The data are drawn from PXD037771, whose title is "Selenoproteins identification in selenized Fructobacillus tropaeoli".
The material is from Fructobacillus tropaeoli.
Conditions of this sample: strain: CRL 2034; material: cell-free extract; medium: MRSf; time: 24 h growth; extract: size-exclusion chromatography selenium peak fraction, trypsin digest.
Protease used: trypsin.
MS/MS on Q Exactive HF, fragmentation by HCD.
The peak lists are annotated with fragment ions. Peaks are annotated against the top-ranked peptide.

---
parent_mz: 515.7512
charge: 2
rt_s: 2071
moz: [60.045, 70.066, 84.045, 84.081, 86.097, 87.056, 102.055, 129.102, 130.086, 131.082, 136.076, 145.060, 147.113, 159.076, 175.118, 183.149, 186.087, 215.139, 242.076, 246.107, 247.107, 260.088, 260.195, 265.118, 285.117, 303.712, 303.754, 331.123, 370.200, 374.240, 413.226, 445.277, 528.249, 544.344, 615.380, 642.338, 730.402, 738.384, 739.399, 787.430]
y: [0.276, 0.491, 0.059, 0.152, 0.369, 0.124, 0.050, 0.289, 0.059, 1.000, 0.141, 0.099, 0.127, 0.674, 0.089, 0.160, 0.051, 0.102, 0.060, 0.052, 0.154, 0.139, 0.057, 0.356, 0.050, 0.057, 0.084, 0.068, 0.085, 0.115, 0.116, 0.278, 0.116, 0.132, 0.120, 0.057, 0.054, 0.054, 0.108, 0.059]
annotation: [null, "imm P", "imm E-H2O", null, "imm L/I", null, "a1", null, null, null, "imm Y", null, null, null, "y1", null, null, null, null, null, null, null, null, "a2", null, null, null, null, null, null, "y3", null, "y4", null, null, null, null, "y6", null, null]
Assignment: EYPLDHTR
Certainty: very high, 98%
PTMs: none
Calculated mass: 1029.4880 Da
Precursor mass error: -0.1 ppm
Bond coverage: 4 of 7
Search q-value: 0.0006
Protein's organism: Fructobacillus tropaeoli
Neutral mass: 1029.488 Da
Residues whose order the peaks leave open: E1-Y2, P3-L4, H6-T7